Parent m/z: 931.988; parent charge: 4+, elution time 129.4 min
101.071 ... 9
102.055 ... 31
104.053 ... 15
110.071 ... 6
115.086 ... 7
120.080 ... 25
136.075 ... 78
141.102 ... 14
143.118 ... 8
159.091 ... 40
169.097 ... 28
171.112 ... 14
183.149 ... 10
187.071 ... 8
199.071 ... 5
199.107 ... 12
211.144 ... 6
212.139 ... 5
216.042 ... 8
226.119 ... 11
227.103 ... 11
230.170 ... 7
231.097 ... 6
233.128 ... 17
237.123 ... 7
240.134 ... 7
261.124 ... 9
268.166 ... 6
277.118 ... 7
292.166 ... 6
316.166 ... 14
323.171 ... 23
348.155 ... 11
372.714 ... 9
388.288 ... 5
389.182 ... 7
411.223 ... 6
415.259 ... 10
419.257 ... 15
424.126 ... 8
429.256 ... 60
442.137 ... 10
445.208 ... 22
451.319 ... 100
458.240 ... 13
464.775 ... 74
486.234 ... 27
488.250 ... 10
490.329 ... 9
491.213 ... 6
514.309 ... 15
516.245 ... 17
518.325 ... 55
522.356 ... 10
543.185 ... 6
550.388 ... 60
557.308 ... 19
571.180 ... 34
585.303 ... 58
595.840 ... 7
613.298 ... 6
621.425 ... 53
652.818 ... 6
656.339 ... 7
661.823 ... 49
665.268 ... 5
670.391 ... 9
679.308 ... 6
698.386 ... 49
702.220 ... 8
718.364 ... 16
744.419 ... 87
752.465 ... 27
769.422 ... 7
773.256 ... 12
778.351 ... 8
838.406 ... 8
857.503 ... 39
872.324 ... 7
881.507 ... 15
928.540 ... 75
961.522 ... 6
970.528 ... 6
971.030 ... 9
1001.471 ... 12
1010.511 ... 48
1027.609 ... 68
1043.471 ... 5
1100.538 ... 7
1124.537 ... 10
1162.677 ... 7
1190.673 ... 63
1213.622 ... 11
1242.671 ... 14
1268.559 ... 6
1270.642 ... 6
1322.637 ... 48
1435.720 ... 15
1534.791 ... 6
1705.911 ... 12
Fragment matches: 101.071 [imm Q]; 102.055 [imm E]; 104.053 [imm M]; 120.080 [imm F]; 136.075 [imm Y]; 141.102 [internal-PA-CO]; 143.118 [internal-AV-CO]; 169.097 [internal-PA]; 171.112 [internal-AV]; 183.149 [internal-LP-CO]; 199.107 [internal-PT]; 211.144 [internal-LP]; 216.042 [imm Y(ph)]; 226.119 [internal-PQ]; 227.103 [internal-PE]; 233.128 [internal-YP-CO]; 261.124 [internal-YP]; 277.118 [internal-FE]; 316.166 [internal-PAF]; 323.171 [internal-PPQ]; 348.155 [internal-AFE]; 389.182 [internal-PQY]; 411.223 [internal-PEIA]; 419.257 [b1]; 424.126 [internal-PTY(ph)-H2O]; 442.137 [internal-PTY(ph)]; 445.208 [internal-PAFE]; 451.319 [y1]; 486.234 [internal-PPQY]; 488.250 [internal-PQYV]; 490.329 [a2]; 516.245 [internal-PAFEA]; 518.325 [b2]; 550.388 [y2]; 571.180 [internal-PTY(ph)E]; 585.303 [internal-PPQYV]; 613.298 [y7++]; 621.425 [y3]; 652.818 [y8-H2O++]; 661.823 [y8++]; 698.386 [internal-PPQYVL]; 702.220 [internal-PTY(ph)EM]; 718.364 [y9++]; 744.419 [b4]; 752.465 [y4]; 773.256 [internal-PTY(ph)EMA]; 857.503 [b5]; 881.507 [y5]; 928.540 [b6]; 1010.511 [y14++]; 1027.609 [b7]; 1124.537 [y6]; 1162.677 [a8]; 1190.673 [b8]; 1322.637 [y8]; 1435.720 [y9]; 1534.791 [y10]; 1705.911 [b13]
Leading candidate: (tmtpro)-NVPEIAVYPAFEAPPQYVLPTY(ph)EMAVK(tmtpro)
Confidence: 99%
Also possible: none
Mods: a TMTpro tag on the N-terminus, phosphorylation on Y22 and a TMTpro tag on K27
Calculated mass: 3723.9161 Da
Intensity explained: 76%
Bonds covered: 18 of 26
Neutral mass: 3723.923 Da
Stretches of unproven order: P3-E4, P9-A13, P14-Y17

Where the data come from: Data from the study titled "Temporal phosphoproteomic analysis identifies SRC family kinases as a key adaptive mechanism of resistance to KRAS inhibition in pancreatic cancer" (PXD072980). Taxonomy: Homo sapiens. Protease for the digest: trypsin. Mass spectrometer Orbitrap Exploris 480, fragmentation HCD.